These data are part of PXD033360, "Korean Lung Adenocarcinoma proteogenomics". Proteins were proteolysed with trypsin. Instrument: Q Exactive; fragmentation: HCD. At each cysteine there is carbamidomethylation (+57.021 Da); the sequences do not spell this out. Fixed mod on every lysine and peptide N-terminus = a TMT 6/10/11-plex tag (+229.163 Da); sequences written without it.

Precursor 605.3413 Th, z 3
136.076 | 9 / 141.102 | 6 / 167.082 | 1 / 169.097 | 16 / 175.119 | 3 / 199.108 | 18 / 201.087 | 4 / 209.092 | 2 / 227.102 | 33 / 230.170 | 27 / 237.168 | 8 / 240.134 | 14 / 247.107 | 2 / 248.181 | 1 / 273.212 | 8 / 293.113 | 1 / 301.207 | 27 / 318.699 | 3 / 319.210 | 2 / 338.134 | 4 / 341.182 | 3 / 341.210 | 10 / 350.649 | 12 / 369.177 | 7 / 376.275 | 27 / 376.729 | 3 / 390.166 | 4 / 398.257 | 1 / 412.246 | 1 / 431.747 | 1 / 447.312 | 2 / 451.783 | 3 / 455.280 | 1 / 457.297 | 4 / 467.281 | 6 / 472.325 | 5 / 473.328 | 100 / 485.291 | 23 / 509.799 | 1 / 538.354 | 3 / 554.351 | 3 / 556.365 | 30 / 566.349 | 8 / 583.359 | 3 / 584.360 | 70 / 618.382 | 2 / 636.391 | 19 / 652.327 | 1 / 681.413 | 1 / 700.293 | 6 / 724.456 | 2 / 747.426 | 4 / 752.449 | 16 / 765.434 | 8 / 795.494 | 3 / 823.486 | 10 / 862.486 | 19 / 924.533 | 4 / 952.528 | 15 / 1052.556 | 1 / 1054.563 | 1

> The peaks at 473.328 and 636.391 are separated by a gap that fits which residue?
With a residue mass of 163.063, tyrosine (Y) matches the gap of 163.063.

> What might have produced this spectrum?
#1 APSVPAAEPEYPK (confidence 0.99)

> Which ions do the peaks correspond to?
136.076,immonium Y
141.102,int(PA-CO)
169.097,int(PA)
199.108,int(EP-CO)
201.087,int(AE)
209.092,int(EP-H2O)
227.102,int(EP)
230.170,whole tag
237.168,y2^2+
240.134,int(PAA)
273.212,a1
293.113,int(EY)
301.207,b1
318.699,y3^2+
369.177,int(PAAE)
376.275,y1
390.166,int(PEY)
398.257,b2
431.747,y5^2+
457.297,a3
467.281,b3-H2O
473.328,y2
485.291,b3
556.365,a4
566.349,b4-H2O
584.360,b4
618.382,y3-H2O
636.391,y3
681.413,b5
724.456,a6
747.426,y4-H2O
752.449,b6
765.434,y4
795.494,a7
823.486,b7
862.486,y5
924.533,a8
952.528,b8

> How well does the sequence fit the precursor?
Theory gives m/z 605.3415; the error is then -0.4 ppm.

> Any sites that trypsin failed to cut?
Missed sites: 0.

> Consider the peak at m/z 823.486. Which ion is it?
The m/z 823.486 peak is b7, meaning the first 7 residues (APSVPAA), charge 1+.